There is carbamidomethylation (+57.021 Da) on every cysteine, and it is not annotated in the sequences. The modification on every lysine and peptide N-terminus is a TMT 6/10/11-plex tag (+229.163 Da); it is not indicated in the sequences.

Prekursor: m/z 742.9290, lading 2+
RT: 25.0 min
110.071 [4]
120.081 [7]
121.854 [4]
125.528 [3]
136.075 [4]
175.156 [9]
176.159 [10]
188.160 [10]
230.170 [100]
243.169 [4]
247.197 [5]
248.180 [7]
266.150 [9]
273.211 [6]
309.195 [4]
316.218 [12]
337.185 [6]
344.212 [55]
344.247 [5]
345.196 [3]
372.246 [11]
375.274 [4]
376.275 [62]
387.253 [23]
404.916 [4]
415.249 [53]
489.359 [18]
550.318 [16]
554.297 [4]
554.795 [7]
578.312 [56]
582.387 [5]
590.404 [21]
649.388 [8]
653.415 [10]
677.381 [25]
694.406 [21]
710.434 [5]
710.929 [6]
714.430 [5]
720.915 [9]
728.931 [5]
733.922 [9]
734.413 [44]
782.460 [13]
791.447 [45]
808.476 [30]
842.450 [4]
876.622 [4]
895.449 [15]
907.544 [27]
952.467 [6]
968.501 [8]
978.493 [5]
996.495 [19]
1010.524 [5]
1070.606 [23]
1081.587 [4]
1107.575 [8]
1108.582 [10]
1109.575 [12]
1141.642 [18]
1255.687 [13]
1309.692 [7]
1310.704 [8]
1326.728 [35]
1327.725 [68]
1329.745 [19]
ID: NAYVW(diox)TLK [90%]
Elemental formula: C64[13C]8H111N13[15N]2O18; Theoretical neutral mass: 1483.8441 Da; Error: -0.4 ppm; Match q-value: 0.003; Measured neutral mass: 1483.843 Da
Ions assigned:
230.170  tag ion
376.275  y1
578.312  b3
344.212  b1
415.249  b2
791.447  y4-17
734.413  parent-17^2
808.476  y4
907.544  y5
677.381  b4
387.253  a2
1070.606  y6
590.404  y3
996.495  b6
489.359  y2
1141.642  y7
550.318  a3
895.449  b5
1109.575  b7
316.218  a1
733.922  parent-18^2
649.388  a4
968.501  a6
978.493  b6-18
1081.587  a7
136.075  Y immonium

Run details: The sample originates from Gallus gallus. The sample: strain: specific-pathogen-free chicken; material: bursa of Fabricius; fraction: 5. The peptides result from digestion with trypsin. Peptides were fragmented with HCD and the spectra were recorded on Q Exactive Plus.